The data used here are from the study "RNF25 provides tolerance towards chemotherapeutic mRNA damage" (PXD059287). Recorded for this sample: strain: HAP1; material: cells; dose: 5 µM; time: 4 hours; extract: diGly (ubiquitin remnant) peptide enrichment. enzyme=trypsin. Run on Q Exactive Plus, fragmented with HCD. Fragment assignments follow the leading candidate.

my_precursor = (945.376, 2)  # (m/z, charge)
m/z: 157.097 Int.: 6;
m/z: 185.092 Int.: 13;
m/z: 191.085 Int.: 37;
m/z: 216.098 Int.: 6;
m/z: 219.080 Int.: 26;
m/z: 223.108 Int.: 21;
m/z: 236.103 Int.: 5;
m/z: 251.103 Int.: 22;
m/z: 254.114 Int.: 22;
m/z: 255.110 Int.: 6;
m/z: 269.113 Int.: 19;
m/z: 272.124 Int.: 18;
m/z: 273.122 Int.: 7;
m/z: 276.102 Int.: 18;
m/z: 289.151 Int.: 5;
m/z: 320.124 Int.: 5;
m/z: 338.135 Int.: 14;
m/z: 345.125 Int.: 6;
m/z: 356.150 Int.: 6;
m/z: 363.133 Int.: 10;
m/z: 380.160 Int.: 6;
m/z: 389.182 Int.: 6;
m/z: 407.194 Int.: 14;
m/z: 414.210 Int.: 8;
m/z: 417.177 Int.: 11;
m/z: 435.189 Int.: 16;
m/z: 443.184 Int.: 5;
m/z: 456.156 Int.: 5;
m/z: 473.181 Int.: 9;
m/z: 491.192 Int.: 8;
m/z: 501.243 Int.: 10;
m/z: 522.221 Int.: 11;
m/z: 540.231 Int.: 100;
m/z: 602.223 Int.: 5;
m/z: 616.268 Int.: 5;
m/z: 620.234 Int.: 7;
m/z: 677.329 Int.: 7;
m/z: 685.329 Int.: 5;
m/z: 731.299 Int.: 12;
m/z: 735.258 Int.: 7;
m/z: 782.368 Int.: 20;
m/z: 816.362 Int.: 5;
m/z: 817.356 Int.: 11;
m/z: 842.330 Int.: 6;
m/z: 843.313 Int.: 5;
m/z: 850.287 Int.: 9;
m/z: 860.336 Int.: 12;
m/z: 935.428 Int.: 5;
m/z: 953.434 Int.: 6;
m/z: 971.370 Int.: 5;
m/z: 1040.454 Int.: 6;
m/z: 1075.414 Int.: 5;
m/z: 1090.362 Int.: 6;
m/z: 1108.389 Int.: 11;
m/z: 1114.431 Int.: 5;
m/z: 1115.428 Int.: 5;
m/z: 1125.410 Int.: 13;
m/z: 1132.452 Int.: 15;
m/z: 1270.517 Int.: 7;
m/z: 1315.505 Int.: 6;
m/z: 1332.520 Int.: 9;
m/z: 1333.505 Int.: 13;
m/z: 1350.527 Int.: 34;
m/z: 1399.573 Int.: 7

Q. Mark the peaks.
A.
540.231  y5
191.085  a2
1350.527  b12
219.080  b2
254.114  PSS-18 internal
251.103  y2-18
782.368  y6
269.113  y2
276.102  b3
272.124  PSS internal
435.189  PSSY internal
338.135  y3-18
185.092  PS internal
1333.505  b12-17
522.221  y5-18
1108.389  b11
501.243  SGNK[GG] internal
363.133  b4
473.181  b5-18
1332.520  b12-18
850.287  b8
491.192  b5
414.210  GNK[GG] internal
1270.517  y11
735.258  b7
273.122  GSQ internal
1399.573  y12
620.234  b6
345.125  b4-18
1040.454  y9
255.110  GSQ-18 internal
216.098  SQ internal
953.434  y8
157.097  PS-28 internal
356.150  y3
935.428  y8-18
602.223  b6-18

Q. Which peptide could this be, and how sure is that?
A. SMGSQEDDSGNK[GG]PSSYS
Reliability: very high

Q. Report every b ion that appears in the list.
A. b2, b3, b4, b5, b6, b7, b8, b11 and b12.

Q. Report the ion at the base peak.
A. The peak at m/z 540.231 is y5: the last 5 residues (PSSYS), charge 1+.

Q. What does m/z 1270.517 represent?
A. m/z 1270.517 is identified as y11, representing the last 11 residues (DDSGNKPSSYS), charge 1+.